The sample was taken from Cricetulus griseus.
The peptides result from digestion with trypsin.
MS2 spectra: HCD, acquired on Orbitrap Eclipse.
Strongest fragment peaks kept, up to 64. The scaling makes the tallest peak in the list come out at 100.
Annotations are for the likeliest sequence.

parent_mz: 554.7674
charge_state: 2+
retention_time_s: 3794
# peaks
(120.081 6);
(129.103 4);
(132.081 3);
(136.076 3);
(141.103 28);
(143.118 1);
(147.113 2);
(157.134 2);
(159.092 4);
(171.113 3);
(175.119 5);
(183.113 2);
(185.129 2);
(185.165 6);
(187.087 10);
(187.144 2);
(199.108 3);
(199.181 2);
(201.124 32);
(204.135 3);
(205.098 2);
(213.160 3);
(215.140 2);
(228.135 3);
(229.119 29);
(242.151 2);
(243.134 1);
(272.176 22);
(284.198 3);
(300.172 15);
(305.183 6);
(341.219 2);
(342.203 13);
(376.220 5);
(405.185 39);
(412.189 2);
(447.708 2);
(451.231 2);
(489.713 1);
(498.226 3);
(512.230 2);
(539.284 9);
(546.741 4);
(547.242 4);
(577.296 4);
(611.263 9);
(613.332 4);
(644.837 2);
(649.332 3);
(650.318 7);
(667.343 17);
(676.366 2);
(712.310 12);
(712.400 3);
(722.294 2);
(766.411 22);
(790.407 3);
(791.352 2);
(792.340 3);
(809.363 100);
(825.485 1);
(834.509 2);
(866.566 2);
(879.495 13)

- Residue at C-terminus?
  Arginine, symbol R.

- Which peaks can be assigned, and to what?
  [(175.119, "y1 +R"), (451.231, "y3 +FE"), (611.263, "y4 +C(+57.02)"), (712.310, "y5 +T"), (809.363, "y6 +P"), (405.185, "y6^2"), (498.226, "y7^2 +W"), (300.172, "b2 +LW"), (791.352, "y6-H2O"), (792.340, "y6-NH3"), (489.713, "y7-NH3^2"), (272.176, "a2"), (199.108, "internal PT"), (120.081, "imm(F)"), (159.092, "imm(W)")]

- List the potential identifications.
  LWPTC(+57.02)FER (confident)
Likely interfering peptide: GILLVGPPGTGK/2 at m/z 554.84, with y1 147.113, b2 171.113, y2 204.135, b3 284.198, y3 305.183, y7 613.332, y8 712.400, y9 825.485